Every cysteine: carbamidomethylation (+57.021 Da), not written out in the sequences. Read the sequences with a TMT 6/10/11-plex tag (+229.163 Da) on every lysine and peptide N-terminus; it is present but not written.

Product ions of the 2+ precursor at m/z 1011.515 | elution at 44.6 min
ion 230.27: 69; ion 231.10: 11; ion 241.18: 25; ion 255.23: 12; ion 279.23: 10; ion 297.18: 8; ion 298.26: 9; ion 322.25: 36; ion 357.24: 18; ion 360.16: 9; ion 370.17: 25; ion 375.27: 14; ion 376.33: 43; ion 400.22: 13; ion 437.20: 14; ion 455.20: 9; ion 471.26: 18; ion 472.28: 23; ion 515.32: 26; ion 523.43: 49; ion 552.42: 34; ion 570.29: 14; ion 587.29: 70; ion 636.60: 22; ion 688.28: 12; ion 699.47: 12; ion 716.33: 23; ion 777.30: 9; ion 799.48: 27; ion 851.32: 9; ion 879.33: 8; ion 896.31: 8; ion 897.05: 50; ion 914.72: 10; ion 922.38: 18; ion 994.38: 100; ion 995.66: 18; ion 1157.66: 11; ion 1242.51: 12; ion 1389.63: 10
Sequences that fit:
  M[Oxidation]IPM[Oxidation]TWNAYYNK - toss-up
Measured neutral mass: 2021.015 Da
Fragment matches: 587.29 b3, 376.33 y1, 799.48 y4-NH3, 472.28 b2-H2O or y2-H2O, 716.33 b4-H2O

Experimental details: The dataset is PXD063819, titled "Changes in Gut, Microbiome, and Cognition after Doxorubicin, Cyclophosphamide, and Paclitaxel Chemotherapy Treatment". Species sampled: Mus musculus. Protease used: trypsin. The measurements were made on Orbitrap Eclipse. Expect fragment mass errors of up to 0.5 m/z.